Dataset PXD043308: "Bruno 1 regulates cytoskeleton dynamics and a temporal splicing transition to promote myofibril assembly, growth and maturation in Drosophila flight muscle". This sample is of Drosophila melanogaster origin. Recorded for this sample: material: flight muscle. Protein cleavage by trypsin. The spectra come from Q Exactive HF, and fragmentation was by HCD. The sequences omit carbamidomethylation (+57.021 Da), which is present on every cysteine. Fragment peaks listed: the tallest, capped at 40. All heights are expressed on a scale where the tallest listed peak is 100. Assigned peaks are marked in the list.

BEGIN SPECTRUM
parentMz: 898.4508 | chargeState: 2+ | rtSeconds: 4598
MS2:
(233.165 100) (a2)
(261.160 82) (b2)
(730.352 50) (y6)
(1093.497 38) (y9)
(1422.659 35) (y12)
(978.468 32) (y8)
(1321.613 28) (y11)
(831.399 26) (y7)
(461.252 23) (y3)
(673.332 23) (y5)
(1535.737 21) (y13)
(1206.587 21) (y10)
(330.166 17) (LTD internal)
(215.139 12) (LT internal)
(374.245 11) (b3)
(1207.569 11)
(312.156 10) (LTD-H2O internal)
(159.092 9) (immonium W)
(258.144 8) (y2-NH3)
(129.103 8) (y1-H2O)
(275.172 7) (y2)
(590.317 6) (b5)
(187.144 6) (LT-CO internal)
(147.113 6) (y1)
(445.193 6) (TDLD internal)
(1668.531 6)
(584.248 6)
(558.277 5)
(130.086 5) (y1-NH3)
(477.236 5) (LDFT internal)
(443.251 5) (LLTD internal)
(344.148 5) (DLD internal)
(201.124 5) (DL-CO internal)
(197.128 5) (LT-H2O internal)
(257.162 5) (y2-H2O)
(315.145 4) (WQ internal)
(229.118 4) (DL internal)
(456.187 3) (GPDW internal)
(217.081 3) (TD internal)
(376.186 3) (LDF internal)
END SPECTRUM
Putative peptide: FLLTDLDFTGPDWQK
Conf.: 0.99
Mods: none
Formula: C85H122N18O25
Monoisotopic mass: 1794.8829 Da
Error: +2.3 ppm
Explained intensity: 96%
Bonds covered: 12 of 14
Source protein: Cellular repressor of E1A-stimulated genes CREG (CREG, O76804)
Species: Drosophila melanogaster
Observed mass: 1794.887 Da
Order taken from the database: F1-L2, P11-D12